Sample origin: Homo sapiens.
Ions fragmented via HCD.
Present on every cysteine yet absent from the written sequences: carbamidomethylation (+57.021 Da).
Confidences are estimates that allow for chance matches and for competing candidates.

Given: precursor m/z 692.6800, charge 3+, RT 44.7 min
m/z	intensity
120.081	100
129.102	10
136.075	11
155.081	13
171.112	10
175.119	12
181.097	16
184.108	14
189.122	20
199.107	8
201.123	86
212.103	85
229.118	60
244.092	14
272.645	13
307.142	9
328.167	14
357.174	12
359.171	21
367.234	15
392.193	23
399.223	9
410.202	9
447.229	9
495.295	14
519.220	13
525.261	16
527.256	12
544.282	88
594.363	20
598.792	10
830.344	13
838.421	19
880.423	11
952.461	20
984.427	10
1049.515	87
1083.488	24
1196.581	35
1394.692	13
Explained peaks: [(120.081, "F immonium"), (171.112, "internal IG"), (175.119, "y1"), (181.097, "internal PT-18"), (184.108, "internal PN-28"), (199.107, "internal PT"), (201.123, "a2"), (212.103, "internal PN"), (229.118, "b2"), (272.645, "y5^2"), (359.171, "internal FPN"), (392.193, "internal FFP"), (399.223, "b4"), (447.229, "y4"), (525.261, "y9^2"), (527.256, "y5-17"), (544.282, "y5"), (598.792, "y10^2"), (838.421, "y7"), (952.461, "y8"), (1049.515, "y9"), (1196.581, "y10"), (1394.692, "y12")]
Assignment: DLIGAPN(deam)PTFPNFFPNSAR
Posterior probability: 80%
Alternative assignments: DLIGAPNPTFPNFFPNSAR via the M+1 peak, 20%
Protein match: Glutaminyl-peptide cyclotransferase (QPCT, Q16769)
Location: 248-266
Neutral mass: 2075.018 Da